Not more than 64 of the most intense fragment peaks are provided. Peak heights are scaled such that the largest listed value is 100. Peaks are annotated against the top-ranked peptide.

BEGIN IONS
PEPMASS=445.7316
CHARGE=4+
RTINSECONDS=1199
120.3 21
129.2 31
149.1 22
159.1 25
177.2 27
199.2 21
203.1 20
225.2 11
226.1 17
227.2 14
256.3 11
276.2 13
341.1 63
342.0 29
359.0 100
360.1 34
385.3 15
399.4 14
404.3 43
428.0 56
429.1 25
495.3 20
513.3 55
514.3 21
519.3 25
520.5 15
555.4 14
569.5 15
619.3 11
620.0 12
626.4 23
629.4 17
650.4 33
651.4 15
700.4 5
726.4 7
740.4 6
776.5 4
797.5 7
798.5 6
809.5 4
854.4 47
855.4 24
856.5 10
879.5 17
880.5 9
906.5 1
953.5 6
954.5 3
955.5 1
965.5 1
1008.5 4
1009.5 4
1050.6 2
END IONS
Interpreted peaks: 404.3 = y3; 519.3 = y4; 650.4 = y5; 797.5 = y6; 399.4 = y6^2; 854.4 = y7; 428.0 = y7^2; 953.5 = y8; 226.1 = b2; 513.3 = b5; 626.4 = b6; 740.4 = b7; 129.2 = y1-H2O; 495.3 = b5-H2O; 809.5 = b8-H2O; 965.5 = b10-H2O; 120.3 = imm F; 514.3 = b5 iso1; 651.4 = y5 iso1; 855.4 = y7 iso1; 954.5 = y8 iso1
ID: KPEGTINSVGFMDTRK (prob. 99%)
Formula: C76H126N22O25S | Theoretical neutral mass: 1778.8985 Da | Precursor mass error: -0.7 ppm | Backbone bonds with an ion: 10 of 15 | Organism: Mus musculus | Precursor neutral mass: 1778.897 Da | Order not shown by the fragments: K1-P2, E3-T5, T14-K16

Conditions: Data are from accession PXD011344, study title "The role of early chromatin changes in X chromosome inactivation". This one is from Mus musculus. Conditions of this sample: strain: TX1072 female embryonic stem cell line or derived clone; material: embryonic stem cell nuclear extract; extract: anti-FLAG immunoprecipitation, on-bead digest. Digest: trypsin. Instrument: Orbitrap Fusion (fragmentation by HCD). Fragment m/z values are accurate only to about 0.5.